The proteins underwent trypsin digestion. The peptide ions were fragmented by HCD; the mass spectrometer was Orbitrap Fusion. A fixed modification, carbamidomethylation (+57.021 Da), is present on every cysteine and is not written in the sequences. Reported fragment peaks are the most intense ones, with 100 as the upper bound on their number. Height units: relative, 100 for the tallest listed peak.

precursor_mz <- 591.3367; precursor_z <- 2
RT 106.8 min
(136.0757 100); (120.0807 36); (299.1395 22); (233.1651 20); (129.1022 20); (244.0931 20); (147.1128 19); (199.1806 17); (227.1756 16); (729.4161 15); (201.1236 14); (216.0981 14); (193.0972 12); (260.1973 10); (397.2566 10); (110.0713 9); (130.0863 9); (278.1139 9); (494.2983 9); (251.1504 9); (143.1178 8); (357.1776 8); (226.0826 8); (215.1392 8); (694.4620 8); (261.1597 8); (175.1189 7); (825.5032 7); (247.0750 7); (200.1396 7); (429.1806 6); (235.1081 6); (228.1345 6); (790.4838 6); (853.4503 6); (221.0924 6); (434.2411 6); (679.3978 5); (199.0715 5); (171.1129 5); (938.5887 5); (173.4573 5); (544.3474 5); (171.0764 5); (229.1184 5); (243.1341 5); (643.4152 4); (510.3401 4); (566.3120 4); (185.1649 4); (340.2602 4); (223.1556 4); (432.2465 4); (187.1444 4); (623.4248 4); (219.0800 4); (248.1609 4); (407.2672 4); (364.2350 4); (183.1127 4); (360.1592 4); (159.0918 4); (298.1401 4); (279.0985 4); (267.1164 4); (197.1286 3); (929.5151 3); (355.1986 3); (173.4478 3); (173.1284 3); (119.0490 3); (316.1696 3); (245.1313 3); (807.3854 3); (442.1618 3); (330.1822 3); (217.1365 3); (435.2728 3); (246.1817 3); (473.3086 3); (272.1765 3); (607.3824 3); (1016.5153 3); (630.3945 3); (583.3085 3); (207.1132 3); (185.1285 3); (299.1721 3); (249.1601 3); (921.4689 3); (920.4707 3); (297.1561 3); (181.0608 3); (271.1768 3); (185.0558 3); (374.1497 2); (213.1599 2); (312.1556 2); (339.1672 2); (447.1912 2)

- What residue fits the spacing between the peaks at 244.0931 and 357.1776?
  Gap 113.0845: leucine or isoleucine (L/I), residue mass 113.0841.

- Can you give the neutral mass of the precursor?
  1180.659 Da, i.e. (m/z − 1.00728) × 2.

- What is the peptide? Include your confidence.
  - NELMALLHLK: 90%

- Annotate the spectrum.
  110.0713 → imm(H)
129.1022 → y1-H2O
130.0863 → y1-NH3
147.1128 → y1
216.0981 → a2
226.0826 → b2-H2O
244.0931 → b2
260.1973 → y2
339.1672 → b3-H2O
357.1776 → b3
397.2566 → y3
510.3401 → y4
623.4248 → y5
694.4620 → y6
825.5032 → y7
938.5887 → y8
Further peaks fit a co-eluting peptide: YYDMISFLK [z=2] - y3 407.2672, b3 442.1618, y4 494.2983, y5 607.3824, y7 853.4503, y8 1016.5153